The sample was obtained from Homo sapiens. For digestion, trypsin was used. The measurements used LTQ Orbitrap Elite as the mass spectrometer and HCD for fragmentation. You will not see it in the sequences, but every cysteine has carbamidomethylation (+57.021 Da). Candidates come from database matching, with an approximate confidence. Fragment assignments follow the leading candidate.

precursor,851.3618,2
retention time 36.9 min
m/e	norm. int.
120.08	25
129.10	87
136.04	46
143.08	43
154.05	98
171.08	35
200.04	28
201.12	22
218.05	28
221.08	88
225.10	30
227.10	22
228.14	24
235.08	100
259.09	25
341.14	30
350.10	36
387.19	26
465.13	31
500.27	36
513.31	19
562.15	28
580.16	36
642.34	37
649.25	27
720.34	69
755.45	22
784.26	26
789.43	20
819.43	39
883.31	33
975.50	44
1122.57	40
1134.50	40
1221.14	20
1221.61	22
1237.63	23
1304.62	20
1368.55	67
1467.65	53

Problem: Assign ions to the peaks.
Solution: 221.08 y2 +SD, 720.34 y6, 975.50 y9 +GVV, 1122.57 y10 +F, 1467.65 y13 +DDD, 235.08 b2 +SM[+15.9949], 350.10 b3 +D, 465.13 b4 +D, 580.16 b5 +D, 883.31 b8 +FGV, 1368.55 b12, 171.08 b2-CH4SO, 562.15 b5-H2O, 201.12 internal-IS, 259.09 internal-EE, 387.19 internal-KEE, 500.27 internal-KEEI, 120.08 immonium F

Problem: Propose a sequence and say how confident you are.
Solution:
* SM[+15.9949]DDDFGVVKEEISD [0.99]

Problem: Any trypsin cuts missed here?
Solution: The sequence shows 1: after K10.

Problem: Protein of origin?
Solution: Segment polarity protein dishevelled homolog DVL-3 (DVL3, Q92997), residues 48 to 62.